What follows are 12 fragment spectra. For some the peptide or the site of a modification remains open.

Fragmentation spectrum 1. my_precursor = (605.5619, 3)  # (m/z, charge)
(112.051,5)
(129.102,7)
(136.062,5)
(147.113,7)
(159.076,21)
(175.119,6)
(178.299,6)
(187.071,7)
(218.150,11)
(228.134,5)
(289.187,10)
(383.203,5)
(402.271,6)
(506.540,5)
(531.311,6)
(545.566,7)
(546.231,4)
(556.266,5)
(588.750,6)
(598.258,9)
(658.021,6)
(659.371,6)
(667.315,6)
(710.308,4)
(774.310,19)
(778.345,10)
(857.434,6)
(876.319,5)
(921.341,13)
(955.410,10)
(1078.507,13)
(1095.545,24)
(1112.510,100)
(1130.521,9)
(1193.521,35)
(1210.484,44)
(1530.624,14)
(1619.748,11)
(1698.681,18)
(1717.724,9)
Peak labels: a2 159.076 | y6 774.310 | y13-H3PO4 1530.624 | y7 921.341 | b6-H3PO4 598.258 | b2 187.071 | b8-H2O 876.319 | y3 383.203 | y2-H2O 228.134 | y6-CH4SO 710.308
Assignment: DAGRES[Phospho]PTM[Oxidation]DM[Oxidation]EHQV
Certainty: fairly high, 90%
Calculated mass: 1813.6648 Da; Precursor error: -0.5 ppm; Source protein: ADAM10 endopeptidase (A0A913XV00); Protein positions: 698-712; Taxon: Exaiptasia diaphana

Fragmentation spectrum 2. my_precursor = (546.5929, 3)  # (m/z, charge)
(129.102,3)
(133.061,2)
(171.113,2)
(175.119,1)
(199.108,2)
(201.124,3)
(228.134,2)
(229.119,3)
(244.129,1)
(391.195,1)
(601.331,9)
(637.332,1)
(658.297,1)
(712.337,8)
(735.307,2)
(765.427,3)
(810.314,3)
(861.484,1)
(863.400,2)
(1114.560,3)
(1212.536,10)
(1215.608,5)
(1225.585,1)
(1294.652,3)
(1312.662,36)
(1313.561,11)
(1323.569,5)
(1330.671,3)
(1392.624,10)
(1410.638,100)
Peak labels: y12 1410.638 | y12-H3PO4 1312.662 | y12-H2O 1392.624 | y10 1212.536 | y5 601.331 | y11-H3PO4 1215.608 | int(IS) 201.124 | y10-H3PO4 1114.560 | b3 228.134 | int(PT) 199.108 | int(GI) 171.113 | y3 391.195 | y1 175.119 | y4-NH3++ 244.129
Assignment: GGIPTSSRNS[Phospho]PISER
Certainty: medium, 70%
Competing matches: GGIPTSS[Phospho]RNSPISER [very low, 10%]; GGIPTS[Phospho]SRNSPISER [very low, 10%]
Positional isomers that this scan does not fully resolve.
Source protein: Membrane-associated guanylate kinase, WW and PDZ domain-containing protein 2-like (A0A913XPW5); Protein positions: 613-627; Taxon: Exaiptasia diaphana

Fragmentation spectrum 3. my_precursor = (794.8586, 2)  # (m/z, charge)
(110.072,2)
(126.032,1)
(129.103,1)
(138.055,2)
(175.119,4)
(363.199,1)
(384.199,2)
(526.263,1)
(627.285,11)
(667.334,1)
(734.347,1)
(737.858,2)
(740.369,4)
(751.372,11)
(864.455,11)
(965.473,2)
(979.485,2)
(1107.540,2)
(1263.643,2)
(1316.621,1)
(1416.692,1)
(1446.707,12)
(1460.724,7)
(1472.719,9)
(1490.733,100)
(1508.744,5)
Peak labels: b6-H3PO4 627.285 | y6 751.372 | y7 864.455 | b7-H3PO4 740.369 | y1 175.119 | y9 1107.540 | b9-H3PO4 965.473 | y10 1263.643 | y8 979.485 | b4-H3PO4 384.199 | y6-NH3 734.347 | y4 526.263 | y11-NH3++ 667.334 | y3 363.199 | b12-H3PO4 1316.621
Assignment: T[Phospho]GSRQDIPQYSTR
Certainty: low, 55%
Competing matches: TGS[Phospho]RQDIPQYSTR [low, 40%]
Positional isomers that this scan does not fully resolve.
Source protein: G-protein coupled receptors family 1 profile domain-containing protein (A0A913X7H3); Protein positions: 421-433; Taxon: Exaiptasia diaphana

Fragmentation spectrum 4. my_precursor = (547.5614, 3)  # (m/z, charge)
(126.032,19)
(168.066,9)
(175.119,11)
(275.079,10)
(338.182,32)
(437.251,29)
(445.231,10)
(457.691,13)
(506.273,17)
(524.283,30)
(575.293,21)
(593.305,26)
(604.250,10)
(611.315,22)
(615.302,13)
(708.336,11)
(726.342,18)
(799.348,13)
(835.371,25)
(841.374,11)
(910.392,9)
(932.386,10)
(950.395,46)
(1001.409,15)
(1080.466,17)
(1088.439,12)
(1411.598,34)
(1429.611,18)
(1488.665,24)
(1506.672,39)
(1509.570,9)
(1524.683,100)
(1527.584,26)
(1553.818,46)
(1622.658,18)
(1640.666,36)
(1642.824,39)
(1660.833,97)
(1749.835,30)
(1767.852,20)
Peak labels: p 1640.666 | y2 338.182 | y4 524.283 | y3 437.251 | y13 1527.584 | y5-H2O 593.305 | y5 611.315 | y13-H3PO4 1429.611 | y6 726.342 | y4-H2O 506.273 | b6-H2O 615.302 | y6-H2O 708.336 | y7 841.374 | y1 175.119 | b9-H3PO4 932.386 | b4 445.231 | y13-H2O 1509.570 | y8-H3PO4 910.392
Assignment: IGHHSTS[Phospho]DDSSVYR
Certainty: low, 50%
Competing matches: IGHHS[Phospho]TSDDSSVYR [very low, 35%]; IGHHST[Phospho]SDDSSVYR [very low, 5%]
Positional isomers that this scan does not fully resolve.
Source protein: 2-oxoisovalerate dehydrogenase subunit alpha (A0A913XB69); Protein positions: 330-343; Taxon: Exaiptasia diaphana

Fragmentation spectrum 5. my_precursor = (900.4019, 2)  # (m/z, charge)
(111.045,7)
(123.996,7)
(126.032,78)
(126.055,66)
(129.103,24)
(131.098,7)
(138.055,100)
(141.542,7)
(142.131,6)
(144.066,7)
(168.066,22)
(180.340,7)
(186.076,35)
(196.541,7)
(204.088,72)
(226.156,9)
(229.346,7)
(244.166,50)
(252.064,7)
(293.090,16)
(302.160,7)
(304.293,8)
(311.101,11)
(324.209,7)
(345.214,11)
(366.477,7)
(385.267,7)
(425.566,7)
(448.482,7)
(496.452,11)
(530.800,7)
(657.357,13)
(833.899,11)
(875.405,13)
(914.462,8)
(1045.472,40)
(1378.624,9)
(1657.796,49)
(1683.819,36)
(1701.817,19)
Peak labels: y2 244.166 | b9-H3PO4 1045.472 | y1-H2O 129.103 | y6 657.357 | b7 875.405 | y3 345.214 | y2-H2O 226.156 | y9-H3PO4 914.462 | b2-H2O 302.160
Assignment: RYETTHSTS[Phospho]PSQTPK
Certainty: medium, 80%
Competing matches: RYETTHST[Phospho]SPSQTPK [very low, 5%]
Positional isomers that this scan does not fully resolve.
Source protein: Uncharacterized protein (A0A913YIA6); Protein positions: 668-682; Taxon: Exaiptasia diaphana

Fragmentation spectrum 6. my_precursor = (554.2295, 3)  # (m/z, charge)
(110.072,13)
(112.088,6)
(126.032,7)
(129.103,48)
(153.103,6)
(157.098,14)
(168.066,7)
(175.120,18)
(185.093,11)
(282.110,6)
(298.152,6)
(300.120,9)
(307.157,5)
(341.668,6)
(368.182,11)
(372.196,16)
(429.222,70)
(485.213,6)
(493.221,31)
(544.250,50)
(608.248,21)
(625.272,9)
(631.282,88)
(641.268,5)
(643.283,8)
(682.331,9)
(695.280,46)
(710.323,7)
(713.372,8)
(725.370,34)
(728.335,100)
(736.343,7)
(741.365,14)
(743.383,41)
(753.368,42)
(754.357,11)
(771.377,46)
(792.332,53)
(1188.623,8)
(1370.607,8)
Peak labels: y8-CH4SO 728.335 | y7-CH4SO 631.282 | y5-CH4SO 429.222 | y8 792.332 | y6-CH4SO 544.250 | b8-H3PO4 771.377 | y7 695.280 | y5 493.221 | y6 608.248 | y1 175.120 | int(PSD) 300.120 | immonium R-NH3 112.088 | int(PSD-H2O) 282.110 | b6-H3PO4++ 307.157
Assignment: KS[Phospho]SRGDSAPSDGGGM[Oxidation]R
Certainty: low, 45%
Competing matches: KSS[Phospho]RGDSAPSDGGGM[Oxidation]R [low, 40%]; KSSRGDS[Phospho]APSDGGGM[Oxidation]R [very low, 5%]
Positional isomers that this scan does not fully resolve.
Source protein: WH1 domain-containing protein (A0A913Y6Y7); Protein positions: 277-292; Taxon: Exaiptasia diaphana

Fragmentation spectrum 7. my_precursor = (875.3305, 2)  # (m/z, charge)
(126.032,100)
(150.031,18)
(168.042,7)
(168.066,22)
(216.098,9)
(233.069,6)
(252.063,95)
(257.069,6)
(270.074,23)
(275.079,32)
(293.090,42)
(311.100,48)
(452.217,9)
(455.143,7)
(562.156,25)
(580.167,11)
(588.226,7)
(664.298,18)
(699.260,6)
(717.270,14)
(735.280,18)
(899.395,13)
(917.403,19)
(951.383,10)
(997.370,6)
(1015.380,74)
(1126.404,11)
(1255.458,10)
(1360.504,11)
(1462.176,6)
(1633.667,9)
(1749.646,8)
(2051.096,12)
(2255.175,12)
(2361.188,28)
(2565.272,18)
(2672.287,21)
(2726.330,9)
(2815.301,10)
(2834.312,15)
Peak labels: y9 1015.380 | y9-H3PO4 917.403 | y6 664.298 | b8 735.280 | b8-H2O 717.270 | y12 1360.504 | y10-H2O 1126.404 | y9-CH4SO 951.383 | y11-H2O 1255.458 | y4 452.217 | b3 216.098 | p 1749.646 | b7-H2O 588.226 | y9-H2O 997.370
Assignment: SGASSSEEPSS[Phospho]PDSAM[Oxidation]K
Certainty: medium, 80%
Competing matches: SGASSSEEPS[Phospho]SPDSAM[Oxidation]K [very low, 10%]
Positional isomers that this scan does not fully resolve.
Source protein: SWI/SNF complex subunit SMARCC2 (A0A913YAN3); Protein positions: 284-300; Taxon: Exaiptasia diaphana

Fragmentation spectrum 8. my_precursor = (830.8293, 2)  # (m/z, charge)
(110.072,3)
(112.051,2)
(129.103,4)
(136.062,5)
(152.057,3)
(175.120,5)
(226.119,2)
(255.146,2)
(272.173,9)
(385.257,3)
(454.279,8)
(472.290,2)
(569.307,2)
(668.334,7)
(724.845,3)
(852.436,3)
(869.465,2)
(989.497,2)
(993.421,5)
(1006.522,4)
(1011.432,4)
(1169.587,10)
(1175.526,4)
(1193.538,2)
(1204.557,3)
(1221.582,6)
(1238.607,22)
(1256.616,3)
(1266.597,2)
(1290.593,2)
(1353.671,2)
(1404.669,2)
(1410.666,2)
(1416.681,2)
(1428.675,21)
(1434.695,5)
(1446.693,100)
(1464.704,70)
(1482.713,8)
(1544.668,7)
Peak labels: y10-H3PO4 1169.587 | y2 272.173 | y4-H3PO4 454.279 | y1 175.120 | y9-H3PO4 1006.522 | b9-H3PO4 1011.432 | y3 385.257 | immonium H 110.072 | y2-NH3 255.146 | y8-H3PO4 869.465 | y5-H3PO4 569.307
Assignment: EPS[Phospho]YHGSRDS[Phospho]LPR
Certainty: fairly high, 85%
Calculated mass: 1659.6444 Da; Precursor error: -0.2 ppm; Source protein: G-protein coupled receptors family 1 profile domain-containing protein (A0A913X7H3); Protein positions: 471-483; Taxon: Exaiptasia diaphana

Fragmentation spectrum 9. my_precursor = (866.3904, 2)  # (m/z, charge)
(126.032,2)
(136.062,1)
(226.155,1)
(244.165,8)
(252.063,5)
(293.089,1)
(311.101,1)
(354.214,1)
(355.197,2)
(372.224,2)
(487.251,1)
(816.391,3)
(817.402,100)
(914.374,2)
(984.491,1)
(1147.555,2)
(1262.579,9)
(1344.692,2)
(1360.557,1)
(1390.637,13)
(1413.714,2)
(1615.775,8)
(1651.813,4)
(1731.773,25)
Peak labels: p-H3PO4++ 817.402 | p 1731.773 | b12-H3PO4 1390.637 | b11-H3PO4 1262.579 | y2 244.165 | y11 1344.692 | y3 372.224 | b10-H3PO4 1147.555 | y3-NH3 355.197 | y12-H3PO4 1413.714 | b7 914.374 | y3-H2O 354.214 | y2-H2O 226.155 | y4 487.251 | b9-H3PO4 984.491 | b11 1360.557
Assignment: YGS[Phospho]REQLPAYDQPK
Certainty: high, 99%
Calculated mass: 1730.7665 Da; Precursor error: -0.2 ppm; Source protein: G-protein coupled receptors family 1 profile domain-containing protein (A0A913X7H3); Protein positions: 434-447; Taxon: Exaiptasia diaphana

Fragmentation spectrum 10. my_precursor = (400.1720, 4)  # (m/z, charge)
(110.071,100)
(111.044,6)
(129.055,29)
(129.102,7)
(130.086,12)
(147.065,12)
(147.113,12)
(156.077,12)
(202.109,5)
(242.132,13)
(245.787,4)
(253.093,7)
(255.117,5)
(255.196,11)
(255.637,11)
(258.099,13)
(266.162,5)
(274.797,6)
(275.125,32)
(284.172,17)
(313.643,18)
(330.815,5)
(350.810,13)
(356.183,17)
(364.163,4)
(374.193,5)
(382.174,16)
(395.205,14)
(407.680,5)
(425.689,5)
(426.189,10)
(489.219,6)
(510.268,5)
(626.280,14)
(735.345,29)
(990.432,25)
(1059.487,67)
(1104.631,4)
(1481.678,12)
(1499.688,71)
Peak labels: immonium H 110.071 | b2 275.125 | b9-H3PO4 990.432 | b5++ 313.643 | b3-H2O 356.183 | y2 284.172 | b6++ 382.174 | b5 626.280 | y3-H2O 395.205 | y1 147.113 | y1-NH3 130.086 | y4++ 255.637 | y1-H2O 129.102 | int(HD) 253.093 | int(HVHD) 489.219 | b7++ 425.689 | y2-H2O 266.162 | y4 510.268 | b6+++ 255.117 | b3 374.193 | int(PEH) 364.163
Assignment: HHVHDHSAS[Phospho]PEHK
Certainty: fairly high, 95%
Calculated mass: 1596.6583 Da; Precursor error: +0.4 ppm; Source protein: CSD domain-containing protein (A0A913Y8L5); Protein positions: 29-41; Taxon: Exaiptasia diaphana

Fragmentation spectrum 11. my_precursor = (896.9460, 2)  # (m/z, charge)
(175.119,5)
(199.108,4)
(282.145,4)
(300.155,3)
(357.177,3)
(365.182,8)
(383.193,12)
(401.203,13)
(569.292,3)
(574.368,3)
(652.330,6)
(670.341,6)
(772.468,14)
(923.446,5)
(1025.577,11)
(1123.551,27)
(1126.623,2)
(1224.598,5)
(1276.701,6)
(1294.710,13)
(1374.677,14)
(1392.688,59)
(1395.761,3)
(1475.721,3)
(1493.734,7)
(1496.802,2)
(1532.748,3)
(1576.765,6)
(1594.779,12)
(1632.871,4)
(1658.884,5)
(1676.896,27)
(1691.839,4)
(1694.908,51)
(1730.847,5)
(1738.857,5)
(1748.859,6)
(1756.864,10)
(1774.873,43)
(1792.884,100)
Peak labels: p 1792.884 | y13 1392.688 | y10 1123.551 | y7 772.468 | y13-H2O 1374.677 | b4 401.203 | y13-H3PO4 1294.710 | b4-H2O 383.193 | y15 1594.779 | y10-H3PO4 1025.577 | y14 1493.734 | b7 670.341 | b7-H2O 652.330 | y15-H2O 1576.765 | y11 1224.598 | y1 175.119 | b10-H3PO4 923.446 | y16 1691.839 | b3-H2O 282.145 | b2 199.108 | y14-H2O 1475.721 | y5 574.368 | int(ATPS) 357.177 | y14-H3PO4 1395.761 | b3 300.155 | b6 569.292 | y15-H3PO4 1496.802 | y11-H3PO4 1126.623
Assignment: TPTTPATPSS[Phospho]PTGTLKR
Certainty: fairly high, 85%
Competing matches: TPTTPATPS[Phospho]SPTGTLKR [very low, 10%]
Positional isomers that this scan does not fully resolve.
Calculated mass: 1791.8768 Da; Precursor error: +0.4 ppm; Source protein: Calponin-homology (CH) domain-containing protein (A0A913WQX3); Protein positions: 7-23; Taxon: Exaiptasia diaphana

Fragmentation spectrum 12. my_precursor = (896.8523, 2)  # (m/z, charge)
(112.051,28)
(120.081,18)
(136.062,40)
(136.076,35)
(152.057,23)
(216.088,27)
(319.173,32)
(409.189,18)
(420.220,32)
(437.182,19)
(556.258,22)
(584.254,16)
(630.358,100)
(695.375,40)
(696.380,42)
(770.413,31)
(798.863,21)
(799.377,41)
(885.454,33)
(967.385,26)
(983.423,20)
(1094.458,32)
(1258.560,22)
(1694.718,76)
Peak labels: y6 630.358 | immonium Y 136.076 | y9-H3PO4 885.454 | y3 319.173 | y10-NH3 1094.458 | y4 420.220 | y8-H3PO4 770.413 | y11 1258.560 | y9 983.423 | b4-H3PO4 437.182 | immonium F 120.081 | b5-H3PO4 584.254
Assignment: YS[Phospho]GFFQDGT[Phospho]PLTGSR
Certainty: high, 99%
Calculated mass: 1791.6906 Da; Precursor error: -0.3 ppm

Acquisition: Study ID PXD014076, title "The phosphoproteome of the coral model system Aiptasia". Derived from Exaiptasia diaphana. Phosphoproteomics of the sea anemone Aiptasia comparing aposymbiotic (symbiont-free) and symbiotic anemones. Enzymatic digestion was performed using trypsin. The software merged each recognised isotope cluster into one peak at charge 1.